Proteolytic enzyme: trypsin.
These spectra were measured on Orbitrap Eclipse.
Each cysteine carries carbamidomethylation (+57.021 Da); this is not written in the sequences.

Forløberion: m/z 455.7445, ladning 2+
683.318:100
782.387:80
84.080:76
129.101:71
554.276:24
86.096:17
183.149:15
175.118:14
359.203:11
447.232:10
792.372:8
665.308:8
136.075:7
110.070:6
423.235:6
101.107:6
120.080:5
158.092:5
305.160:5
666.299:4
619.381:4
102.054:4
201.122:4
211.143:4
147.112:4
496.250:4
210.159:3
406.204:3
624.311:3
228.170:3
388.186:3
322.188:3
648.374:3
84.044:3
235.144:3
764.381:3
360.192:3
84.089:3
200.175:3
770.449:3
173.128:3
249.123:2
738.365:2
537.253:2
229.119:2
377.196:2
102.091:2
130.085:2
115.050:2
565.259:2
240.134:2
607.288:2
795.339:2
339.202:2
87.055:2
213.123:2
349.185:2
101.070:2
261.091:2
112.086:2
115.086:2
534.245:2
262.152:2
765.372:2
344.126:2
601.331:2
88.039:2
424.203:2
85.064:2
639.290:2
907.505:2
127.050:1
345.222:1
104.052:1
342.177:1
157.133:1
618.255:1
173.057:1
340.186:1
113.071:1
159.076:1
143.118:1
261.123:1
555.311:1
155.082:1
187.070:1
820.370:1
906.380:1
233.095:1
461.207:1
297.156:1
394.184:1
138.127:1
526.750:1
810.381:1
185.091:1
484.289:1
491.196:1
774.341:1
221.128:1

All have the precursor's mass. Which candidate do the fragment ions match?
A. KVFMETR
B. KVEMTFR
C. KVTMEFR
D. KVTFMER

KVEMTFR (B). Series b and y, matched ions: 4 for A, 7 for B, 5 for C and 4 for D.

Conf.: 99%
Peaks accounted for:
m/z 683.318: y5+
m/z 782.387: y6+
m/z 84.080: immonium K-NH3
m/z 554.276: y4+
m/z 175.118: y1+
m/z 447.232: precursor-NH3++
m/z 665.308: y5-H2O+
m/z 423.235: y3+
m/z 101.107: a1+
m/z 120.080: immonium F
m/z 158.092: y1-NH3+
m/z 305.160: y2-NH3+
m/z 102.054: immonium E
m/z 201.122: internal VE-CO
m/z 211.143: b2-NH3+
m/z 210.159: b2-H2O+
m/z 406.204: y3-NH3+
m/z 228.170: b2+
m/z 322.188: y2+
m/z 84.044: immonium E-H2O
m/z 764.381: y6-H2O+
m/z 200.175: a2+
m/z 249.123: internal TF
m/z 537.253: y4-NH3+
m/z 229.119: internal VE
m/z 339.202: b3-H2O+
m/z 261.091: internal EM
m/z 112.086: immonium R-NH3
m/z 104.052: immonium M
m/z 340.186: b3-NH3+
m/z 233.095: internal MT
m/z 461.207: internal VEMT
m/z 221.128: internal TF-CO